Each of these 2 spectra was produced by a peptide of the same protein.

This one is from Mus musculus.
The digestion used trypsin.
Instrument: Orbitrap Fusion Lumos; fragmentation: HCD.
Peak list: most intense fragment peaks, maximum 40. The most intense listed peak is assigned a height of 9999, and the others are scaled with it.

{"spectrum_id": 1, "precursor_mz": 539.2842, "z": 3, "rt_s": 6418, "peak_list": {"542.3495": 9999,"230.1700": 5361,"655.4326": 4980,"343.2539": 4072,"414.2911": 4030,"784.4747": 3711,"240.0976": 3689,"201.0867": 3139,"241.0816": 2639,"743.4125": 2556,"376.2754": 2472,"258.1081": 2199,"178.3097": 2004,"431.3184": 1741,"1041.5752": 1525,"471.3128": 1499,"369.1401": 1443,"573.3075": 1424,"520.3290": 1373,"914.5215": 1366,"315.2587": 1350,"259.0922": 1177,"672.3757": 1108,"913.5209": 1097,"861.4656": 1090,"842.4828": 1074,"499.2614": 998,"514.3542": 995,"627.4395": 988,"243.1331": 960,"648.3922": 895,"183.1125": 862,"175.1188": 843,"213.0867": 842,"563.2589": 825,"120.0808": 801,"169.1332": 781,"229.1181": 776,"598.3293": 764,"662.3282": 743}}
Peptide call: [TMT6plex]-IAQLEEQVEQEA
Confidence in the match: 99%
Identified fragments: 201.0867 = y(2)-H2O+, 229.1181 = internal-VE, 230.1700 = whole tag, 240.0976 = internal-EQ-H2O, 241.0816 = internal-EE-H2O, 243.1331 = internal-LE, 258.1081 = internal-EQ, 259.0922 = internal-EE, 315.2587 = a(1)+, 343.2539 = b(1)+, 414.2911 = b(2)+, 514.3542 = a(3)+, 542.3495 = b(3)+, 627.4395 = a(4)+, 655.4326 = b(4)+, 784.4747 = b(5)+, 913.5209 = b(6)+, 1041.5752 = b(7)+

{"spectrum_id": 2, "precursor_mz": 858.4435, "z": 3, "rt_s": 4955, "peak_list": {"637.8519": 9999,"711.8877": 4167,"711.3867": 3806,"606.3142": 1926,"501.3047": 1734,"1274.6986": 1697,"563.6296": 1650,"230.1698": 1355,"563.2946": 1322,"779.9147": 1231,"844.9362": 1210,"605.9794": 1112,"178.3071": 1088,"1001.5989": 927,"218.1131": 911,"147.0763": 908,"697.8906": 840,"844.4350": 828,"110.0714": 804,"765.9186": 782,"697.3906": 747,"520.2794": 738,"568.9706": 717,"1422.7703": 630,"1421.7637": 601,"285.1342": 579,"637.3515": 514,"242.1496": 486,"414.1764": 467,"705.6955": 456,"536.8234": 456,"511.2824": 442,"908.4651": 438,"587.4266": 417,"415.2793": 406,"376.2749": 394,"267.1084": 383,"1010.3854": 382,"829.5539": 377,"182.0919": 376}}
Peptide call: [TMT6plex]-K[TMT6plex]LEGDASDFHEQIADLQAQ
Confidence in the match: 99%
Identified fragments: 110.0714 = immonium H, 147.0763 = y(1)+, 218.1131 = y(2)+, 230.1698 = whole tag, 242.1496 = internal-QI, 267.1084 = internal-HE, 285.1342 = internal-FH, 414.1764 = internal-FHE, 415.2793 = b(3)++, 501.3047 = b(5)++, 536.8234 = b(6)++, 587.4266 = b(1)+, 637.8519 = b(8)++, 711.3867 = b(9)++, 711.8877 = b(9)++ isotope, 779.9147 = b(10)++, 829.5539 = b(3)+, 844.4350 = b(11)++, 844.9362 = b(11)++ isotope, 908.4651 = b(12)++, 1001.5989 = b(5)+, 1274.6986 = b(8)+, 1421.7637 = b(9)+, 1422.7703 = b(9)+ isotope

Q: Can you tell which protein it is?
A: Myosin-11 (Myh11, O08638).